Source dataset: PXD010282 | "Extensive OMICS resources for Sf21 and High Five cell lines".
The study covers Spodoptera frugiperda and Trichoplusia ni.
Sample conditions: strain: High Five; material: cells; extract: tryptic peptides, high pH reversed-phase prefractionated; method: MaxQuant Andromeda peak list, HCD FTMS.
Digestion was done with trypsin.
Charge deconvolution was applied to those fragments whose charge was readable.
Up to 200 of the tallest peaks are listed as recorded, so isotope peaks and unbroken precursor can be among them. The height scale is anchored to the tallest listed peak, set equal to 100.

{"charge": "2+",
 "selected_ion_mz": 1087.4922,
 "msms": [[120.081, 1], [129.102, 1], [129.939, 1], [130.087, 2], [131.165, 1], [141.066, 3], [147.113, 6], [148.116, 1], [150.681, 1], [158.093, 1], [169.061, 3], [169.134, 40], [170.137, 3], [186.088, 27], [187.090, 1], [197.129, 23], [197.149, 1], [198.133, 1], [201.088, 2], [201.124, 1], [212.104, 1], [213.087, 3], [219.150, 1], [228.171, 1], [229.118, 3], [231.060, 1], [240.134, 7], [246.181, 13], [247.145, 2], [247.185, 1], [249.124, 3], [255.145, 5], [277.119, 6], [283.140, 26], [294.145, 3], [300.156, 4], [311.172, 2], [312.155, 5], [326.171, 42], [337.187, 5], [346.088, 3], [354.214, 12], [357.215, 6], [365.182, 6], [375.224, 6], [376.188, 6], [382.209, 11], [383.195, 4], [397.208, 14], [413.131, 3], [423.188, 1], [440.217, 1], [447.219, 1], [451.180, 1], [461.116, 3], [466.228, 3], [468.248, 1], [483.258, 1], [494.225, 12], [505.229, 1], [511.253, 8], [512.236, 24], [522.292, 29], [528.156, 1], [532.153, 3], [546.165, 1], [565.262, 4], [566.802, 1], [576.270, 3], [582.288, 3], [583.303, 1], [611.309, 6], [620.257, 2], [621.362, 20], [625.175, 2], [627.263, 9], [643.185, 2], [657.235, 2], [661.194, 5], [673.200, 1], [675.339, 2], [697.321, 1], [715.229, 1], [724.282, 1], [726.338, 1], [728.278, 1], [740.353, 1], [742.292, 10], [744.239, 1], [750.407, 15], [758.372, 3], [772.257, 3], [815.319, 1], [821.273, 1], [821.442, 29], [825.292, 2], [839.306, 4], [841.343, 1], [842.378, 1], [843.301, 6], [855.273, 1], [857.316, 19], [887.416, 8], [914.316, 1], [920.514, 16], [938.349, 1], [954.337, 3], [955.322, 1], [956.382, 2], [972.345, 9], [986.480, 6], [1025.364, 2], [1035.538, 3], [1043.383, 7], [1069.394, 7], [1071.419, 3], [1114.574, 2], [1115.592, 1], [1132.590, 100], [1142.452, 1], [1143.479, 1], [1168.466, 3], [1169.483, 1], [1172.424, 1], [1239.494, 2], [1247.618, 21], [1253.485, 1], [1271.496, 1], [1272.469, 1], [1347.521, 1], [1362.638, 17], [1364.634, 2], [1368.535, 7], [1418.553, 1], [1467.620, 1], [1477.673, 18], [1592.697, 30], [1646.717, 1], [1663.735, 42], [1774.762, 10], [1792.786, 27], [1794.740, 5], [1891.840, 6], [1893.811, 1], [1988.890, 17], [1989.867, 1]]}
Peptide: ANPVEADDDDPDVAEVFEVK
Chance of being right: 99%
Not ruled out: none close
Theoretical neutral mass: 2172.9699 Da
Precursor mass error: -0.0 ppm
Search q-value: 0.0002
Protein match: Transcriptional regulator ATRX homolog isoform X1 (LOC113495805, A0A7E5VQI4)
Precursor neutral mass: 2172.970 Da
Order taken from the database: A1-N2
Matched peaks:
120.081,imm F
129.102,y1-H2O
130.087,y1-NH3
147.113,y1
148.116,y1 isotope
158.093,a2
169.061,b2-NH3
169.134,int PV-CO
170.137,int PV-CO isotope
186.088,b2
187.090,b2 isotope
197.129,int PV
198.133,int PV isotope
201.088,int EA
201.124,int VE-CO
212.104,int NP
213.087,int DP
219.150,int VF-CO
228.171,y2-H2O
229.118,int VE
231.060,int DD
246.181,y2
247.145,int VF
247.185,y2 isotope
249.124,int FE-CO
255.145,a3
277.119,int FE
283.140,b3
300.156,int VEA
311.172,int NPV
312.155,int PDV
326.171,int PVE
346.088,int DDD
354.214,a4
357.215,y3-H2O
365.182,b4-NH3
375.224,y3
376.188,int EVF
382.209,b4
383.195,int PDVA
397.208,int PVEA
440.217,int NPVE
461.116,int DDDD
483.258,a5
494.225,b5-NH3
505.229,int EVFE
511.253,b5
512.236,int PVEAD
522.292,y4
565.262,b6-NH3
566.802,y10^2
582.288,b6
611.309,int PDVAEV
621.362,y5
627.263,int PVEADD
697.321,b7
750.407,y6
821.442,y7
920.514,y8
1025.364,b10-NH3
1035.538,y9
1114.574,y10-H2O
1132.590,y10
1247.618,y11
1362.638,y12
1477.673,y13
1592.697,y14
1646.717,y15-NH3
1663.735,y15
1774.762,y16-H2O
1792.786,y16
1891.840,y17
1988.890,y18